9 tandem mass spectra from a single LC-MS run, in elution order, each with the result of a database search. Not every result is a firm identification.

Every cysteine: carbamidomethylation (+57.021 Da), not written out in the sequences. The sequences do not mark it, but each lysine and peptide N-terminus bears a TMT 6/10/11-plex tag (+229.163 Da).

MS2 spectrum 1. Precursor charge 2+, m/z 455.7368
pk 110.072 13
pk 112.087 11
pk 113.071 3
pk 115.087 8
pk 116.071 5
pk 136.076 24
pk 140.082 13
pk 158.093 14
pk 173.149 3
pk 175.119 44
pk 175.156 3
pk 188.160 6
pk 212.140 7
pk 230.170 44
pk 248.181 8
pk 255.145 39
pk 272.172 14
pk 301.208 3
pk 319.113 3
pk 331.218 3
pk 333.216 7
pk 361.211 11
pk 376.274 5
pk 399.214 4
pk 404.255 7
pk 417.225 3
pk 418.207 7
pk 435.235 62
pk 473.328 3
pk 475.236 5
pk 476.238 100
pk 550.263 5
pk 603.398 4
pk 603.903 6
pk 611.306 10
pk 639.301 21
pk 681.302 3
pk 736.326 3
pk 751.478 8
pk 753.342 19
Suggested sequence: unknown

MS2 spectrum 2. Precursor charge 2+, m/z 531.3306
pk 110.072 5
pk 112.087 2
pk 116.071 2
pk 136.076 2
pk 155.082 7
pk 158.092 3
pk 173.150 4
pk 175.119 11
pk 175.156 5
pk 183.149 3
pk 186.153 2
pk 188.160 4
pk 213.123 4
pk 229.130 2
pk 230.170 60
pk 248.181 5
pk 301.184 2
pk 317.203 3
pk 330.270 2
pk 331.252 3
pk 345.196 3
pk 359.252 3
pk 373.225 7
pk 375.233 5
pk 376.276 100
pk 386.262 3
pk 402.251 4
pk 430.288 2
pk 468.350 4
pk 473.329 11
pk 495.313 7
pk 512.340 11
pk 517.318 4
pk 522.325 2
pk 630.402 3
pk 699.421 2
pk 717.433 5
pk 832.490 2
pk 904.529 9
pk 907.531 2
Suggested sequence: SISISVAR
Confidence in the match: probable
Elemental formula: C43[13C]4H85N12[15N]O14
Matched intensity: 31%
Fragment ions: 175.119 = y1; 317.203 = b1; 430.288 = b2; 517.318 = b3; 630.402 = b4; 717.433 = b5; 158.092 = y1-NH3; 229.130 = y2-NH3; 699.421 = b5-H2O; 522.325 = p-H2O++; 112.087 = Imm-R-NH3; 230.170 = tag ion

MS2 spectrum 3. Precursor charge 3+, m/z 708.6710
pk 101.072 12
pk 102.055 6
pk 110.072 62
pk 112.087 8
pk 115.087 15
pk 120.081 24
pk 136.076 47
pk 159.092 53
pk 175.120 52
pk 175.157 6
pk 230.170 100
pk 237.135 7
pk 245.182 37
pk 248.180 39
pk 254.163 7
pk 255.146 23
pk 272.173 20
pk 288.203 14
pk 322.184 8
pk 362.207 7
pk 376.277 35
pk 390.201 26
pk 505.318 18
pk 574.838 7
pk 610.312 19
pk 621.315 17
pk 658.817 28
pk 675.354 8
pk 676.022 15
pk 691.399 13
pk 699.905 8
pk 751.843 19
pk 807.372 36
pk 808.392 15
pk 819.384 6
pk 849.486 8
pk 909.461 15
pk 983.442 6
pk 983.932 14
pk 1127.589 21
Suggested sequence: unidentified

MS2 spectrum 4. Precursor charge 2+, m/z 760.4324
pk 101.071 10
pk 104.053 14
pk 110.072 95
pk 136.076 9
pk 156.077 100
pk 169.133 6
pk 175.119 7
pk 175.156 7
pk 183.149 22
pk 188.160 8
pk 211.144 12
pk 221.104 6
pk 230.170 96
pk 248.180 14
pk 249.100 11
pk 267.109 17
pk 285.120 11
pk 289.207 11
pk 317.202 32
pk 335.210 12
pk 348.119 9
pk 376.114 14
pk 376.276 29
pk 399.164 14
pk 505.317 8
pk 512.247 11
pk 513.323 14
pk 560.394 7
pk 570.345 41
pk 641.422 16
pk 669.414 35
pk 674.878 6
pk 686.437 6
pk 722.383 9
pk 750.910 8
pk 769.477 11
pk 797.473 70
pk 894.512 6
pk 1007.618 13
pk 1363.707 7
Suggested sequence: none found

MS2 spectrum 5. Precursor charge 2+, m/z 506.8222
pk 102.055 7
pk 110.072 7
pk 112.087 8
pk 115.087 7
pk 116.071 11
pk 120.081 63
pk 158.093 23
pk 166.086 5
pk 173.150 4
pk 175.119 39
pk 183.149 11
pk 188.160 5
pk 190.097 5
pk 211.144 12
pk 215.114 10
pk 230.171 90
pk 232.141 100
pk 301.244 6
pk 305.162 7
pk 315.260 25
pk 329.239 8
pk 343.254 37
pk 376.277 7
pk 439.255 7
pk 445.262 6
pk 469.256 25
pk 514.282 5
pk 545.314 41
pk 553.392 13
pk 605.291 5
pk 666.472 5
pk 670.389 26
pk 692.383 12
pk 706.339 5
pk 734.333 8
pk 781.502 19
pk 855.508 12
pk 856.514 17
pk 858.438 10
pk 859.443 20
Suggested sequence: no reliable match

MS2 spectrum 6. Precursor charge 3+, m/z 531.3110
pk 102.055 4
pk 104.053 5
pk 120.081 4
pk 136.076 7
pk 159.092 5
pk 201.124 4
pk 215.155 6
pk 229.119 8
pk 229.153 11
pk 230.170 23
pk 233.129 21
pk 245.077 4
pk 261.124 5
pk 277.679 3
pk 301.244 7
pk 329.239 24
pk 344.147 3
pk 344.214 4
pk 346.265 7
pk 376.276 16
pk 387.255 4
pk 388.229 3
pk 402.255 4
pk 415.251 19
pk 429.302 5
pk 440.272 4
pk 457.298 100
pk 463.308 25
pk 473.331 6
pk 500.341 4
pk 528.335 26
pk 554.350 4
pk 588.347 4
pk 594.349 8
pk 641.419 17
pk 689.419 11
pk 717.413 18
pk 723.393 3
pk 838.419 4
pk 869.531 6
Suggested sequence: none found

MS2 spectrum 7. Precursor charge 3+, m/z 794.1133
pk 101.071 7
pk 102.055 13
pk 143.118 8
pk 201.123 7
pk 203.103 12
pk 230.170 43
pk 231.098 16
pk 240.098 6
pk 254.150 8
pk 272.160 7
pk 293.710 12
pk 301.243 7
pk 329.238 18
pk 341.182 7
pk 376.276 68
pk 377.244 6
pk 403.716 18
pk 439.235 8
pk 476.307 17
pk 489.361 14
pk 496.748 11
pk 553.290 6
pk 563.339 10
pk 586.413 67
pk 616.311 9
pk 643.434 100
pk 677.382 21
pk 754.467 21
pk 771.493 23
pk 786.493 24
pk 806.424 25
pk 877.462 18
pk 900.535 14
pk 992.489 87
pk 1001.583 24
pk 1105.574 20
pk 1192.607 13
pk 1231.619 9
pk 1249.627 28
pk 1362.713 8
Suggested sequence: unknown

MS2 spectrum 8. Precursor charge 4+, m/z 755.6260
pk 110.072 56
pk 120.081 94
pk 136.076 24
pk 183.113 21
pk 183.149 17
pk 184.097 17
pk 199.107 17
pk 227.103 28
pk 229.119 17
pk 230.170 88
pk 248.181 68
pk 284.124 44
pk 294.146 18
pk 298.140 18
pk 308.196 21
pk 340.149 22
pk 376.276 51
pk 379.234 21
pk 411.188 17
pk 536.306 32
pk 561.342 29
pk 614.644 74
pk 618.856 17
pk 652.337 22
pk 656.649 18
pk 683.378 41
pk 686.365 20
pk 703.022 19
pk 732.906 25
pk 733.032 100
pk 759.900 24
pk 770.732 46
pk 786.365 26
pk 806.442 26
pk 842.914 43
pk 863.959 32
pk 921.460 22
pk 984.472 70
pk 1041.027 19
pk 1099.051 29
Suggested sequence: none found

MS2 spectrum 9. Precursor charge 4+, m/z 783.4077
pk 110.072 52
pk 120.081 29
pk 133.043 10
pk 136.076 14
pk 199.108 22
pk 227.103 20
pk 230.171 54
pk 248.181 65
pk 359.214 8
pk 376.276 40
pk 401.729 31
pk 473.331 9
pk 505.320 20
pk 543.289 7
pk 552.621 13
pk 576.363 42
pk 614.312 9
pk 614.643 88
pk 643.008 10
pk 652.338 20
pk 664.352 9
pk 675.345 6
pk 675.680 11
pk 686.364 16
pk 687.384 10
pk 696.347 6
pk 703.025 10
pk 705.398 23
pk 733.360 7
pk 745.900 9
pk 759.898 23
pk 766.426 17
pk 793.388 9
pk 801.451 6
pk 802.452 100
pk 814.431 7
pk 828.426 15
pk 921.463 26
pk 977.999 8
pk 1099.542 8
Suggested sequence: unassigned

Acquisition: This sample is of Felis catus origin. The study looks for serum protein biomarkers of feline primary cardiomyopathy with congestive heart failure. Serum from cats with cardiomyopathy and congestive heart failure, cats with asymptomatic cardiomyopathy and healthy cats was compared by TMT-based quantitative proteomics. Each run is a TMT sixplex pool of five samples plus a pooled internal standard. Experimental condition: material: serum. The digesting enzyme was trypsin. The spectra were recorded on Q Exactive.